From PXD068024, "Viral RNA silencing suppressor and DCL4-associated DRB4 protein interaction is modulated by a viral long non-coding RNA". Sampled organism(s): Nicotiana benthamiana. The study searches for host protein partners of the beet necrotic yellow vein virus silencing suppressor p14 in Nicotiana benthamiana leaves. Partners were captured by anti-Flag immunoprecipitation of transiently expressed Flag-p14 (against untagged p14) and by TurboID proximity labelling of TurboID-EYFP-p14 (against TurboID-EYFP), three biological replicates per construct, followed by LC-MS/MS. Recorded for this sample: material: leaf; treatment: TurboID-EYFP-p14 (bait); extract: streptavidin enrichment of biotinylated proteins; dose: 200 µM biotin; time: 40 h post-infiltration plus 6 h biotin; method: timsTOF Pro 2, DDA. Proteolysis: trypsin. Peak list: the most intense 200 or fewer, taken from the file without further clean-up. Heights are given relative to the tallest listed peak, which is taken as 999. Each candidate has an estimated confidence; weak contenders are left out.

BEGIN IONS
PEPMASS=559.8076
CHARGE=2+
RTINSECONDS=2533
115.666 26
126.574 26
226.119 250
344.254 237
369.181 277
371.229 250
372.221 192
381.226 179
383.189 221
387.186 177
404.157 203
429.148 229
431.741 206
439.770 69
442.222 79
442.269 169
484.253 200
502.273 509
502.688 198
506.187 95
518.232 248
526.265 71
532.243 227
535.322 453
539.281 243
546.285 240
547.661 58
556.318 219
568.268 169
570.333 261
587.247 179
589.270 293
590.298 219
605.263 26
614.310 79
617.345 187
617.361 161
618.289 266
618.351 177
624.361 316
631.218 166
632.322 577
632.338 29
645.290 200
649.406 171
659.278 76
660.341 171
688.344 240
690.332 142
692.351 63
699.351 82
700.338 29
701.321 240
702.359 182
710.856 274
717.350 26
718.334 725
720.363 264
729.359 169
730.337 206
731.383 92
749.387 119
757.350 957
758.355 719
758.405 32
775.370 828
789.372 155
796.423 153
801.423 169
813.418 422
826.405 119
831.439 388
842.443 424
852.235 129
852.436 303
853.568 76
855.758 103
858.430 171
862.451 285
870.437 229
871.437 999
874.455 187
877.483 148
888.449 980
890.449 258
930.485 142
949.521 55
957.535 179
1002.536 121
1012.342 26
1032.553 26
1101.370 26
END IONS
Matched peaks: 344.254 y3+, 617.345 y6+, 371.229 b4+, 502.273 b5+, 688.344 b7+, 775.370 b8+, 888.449 b9+, 930.485 y9-H2O+, 484.253 b5-H2O+, 757.350 b8-H2O+, 870.437 b9-H2O+, 660.341 a7+, 387.186 int EGSL, 758.355 b8-H2O+ 13C
Best hit: AVTVMEGSLLV (confidence 0.95)
Modified residues: none
Chemical formula: C49H87N11O16S
Matched intensity: 28%
Cleavages seen: 5 of 10
From protein: Phenazine biosynthesis-like domain-containing protein 1 (LOC104242294, A0A1U7XXJ7)
Residues: 281-291
Precursor neutral mass: 1117.601 Da